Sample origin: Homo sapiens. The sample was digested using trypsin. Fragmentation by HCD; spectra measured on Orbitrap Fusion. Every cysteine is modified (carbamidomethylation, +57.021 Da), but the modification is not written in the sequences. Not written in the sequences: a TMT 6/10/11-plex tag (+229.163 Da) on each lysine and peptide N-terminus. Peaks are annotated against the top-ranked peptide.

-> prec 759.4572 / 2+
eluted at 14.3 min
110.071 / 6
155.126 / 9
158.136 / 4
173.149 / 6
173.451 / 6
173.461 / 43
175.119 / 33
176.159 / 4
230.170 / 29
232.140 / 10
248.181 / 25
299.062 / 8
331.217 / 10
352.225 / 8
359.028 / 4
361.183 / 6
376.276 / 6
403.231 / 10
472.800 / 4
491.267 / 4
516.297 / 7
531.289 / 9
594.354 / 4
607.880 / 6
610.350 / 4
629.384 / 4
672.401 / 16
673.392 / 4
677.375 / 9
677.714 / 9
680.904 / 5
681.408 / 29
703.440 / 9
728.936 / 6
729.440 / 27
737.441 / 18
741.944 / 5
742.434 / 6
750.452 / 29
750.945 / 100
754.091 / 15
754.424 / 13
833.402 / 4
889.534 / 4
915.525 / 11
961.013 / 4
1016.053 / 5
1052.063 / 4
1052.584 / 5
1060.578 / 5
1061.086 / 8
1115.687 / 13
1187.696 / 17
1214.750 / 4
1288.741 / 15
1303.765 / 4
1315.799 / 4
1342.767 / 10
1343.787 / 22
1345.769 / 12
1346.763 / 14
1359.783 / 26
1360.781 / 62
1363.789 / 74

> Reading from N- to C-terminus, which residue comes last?
R, arginine.

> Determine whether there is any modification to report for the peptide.
No, nothing to report.

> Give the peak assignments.
y1+ 175.119 | y3+ 403.231 | y5+ 889.534 | y8+ 1187.696 | y8++ 594.354 | b1+ 331.217 | b3+ 516.297 | b4+ 629.384 | b6+ 1115.687 | b7+ 1214.750 | b7++ 607.880 | b8+ 1343.787 | b8++ 672.401 | a8+ 1315.799 | precursor-H2O++ 750.452 | precursor-NH3++ 750.945 | intact tag 230.170

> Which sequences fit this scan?
TGQIKEVER
Estimated confidence: high, 99%

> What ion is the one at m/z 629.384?
The m/z 629.384 peak is b4+, meaning the first 4 residues (TGQI), charge 1+.

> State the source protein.
Clathrin heavy chain 2 (CLTCL1, P53675), residues 738 to 746; number of other genes with the same peptide: 1.